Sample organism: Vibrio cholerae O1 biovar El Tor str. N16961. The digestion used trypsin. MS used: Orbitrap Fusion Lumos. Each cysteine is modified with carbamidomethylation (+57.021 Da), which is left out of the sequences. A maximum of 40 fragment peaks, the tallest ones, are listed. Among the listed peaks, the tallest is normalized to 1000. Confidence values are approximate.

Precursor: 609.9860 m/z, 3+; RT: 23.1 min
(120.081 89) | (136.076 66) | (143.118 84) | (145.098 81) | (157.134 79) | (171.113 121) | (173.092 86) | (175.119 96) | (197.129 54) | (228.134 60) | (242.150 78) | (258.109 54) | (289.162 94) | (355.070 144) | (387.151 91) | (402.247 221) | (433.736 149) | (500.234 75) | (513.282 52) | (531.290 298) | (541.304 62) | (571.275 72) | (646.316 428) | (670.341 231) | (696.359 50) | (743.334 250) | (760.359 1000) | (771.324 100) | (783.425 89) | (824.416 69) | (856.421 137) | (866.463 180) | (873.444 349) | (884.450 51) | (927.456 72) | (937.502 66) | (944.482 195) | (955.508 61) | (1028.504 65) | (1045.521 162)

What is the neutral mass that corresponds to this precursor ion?
M = (m/z − 1.00728) × 3 = 1826.936 Da.

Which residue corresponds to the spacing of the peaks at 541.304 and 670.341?
The match is glutamate (E): gap 129.037, residue mass 129.043.

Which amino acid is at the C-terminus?
Arginine (R).

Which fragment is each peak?
y1+ +R: 175.119
y2+ +N: 289.162
y3+ +L: 402.247
y4+ +E: 531.290
y5+ +D: 646.316
y6+ +N: 760.359
y7+ +L: 873.444
y8+ +A: 944.482
y9+ +T: 1045.521
b2+ +VA: 171.113
b5+ +IQE: 541.304
b6+ +E: 670.341
b7+ +I: 783.425
b9+ +TA: 955.508
y4-H2O+: 513.282
y6-NH3+: 743.334
y7-NH3+: 856.421
y8-NH3+: 927.456
y9-NH3+: 1028.504
b8-H2O+: 866.463
b9-H2O+: 937.502
a2+: 143.118
internal-TA-CO: 145.098
internal-TA: 173.092
internal-LN: 228.134
internal-IQ: 242.150
internal-QE: 258.109
internal-QEE: 387.151
internal-IQEE: 500.234

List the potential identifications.
VAIQEEITALNDELNR, almost certain

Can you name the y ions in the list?
y1, y2, y3, y4, y5, y6, y7, y8 and y9.

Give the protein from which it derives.
Flagellin C (flaC, P0C6C5), residues 110 to 125 (not unique: other genes encoding it, 1).

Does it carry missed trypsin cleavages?
It has none.

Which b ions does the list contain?
b2, b5, b6, b7 and b9.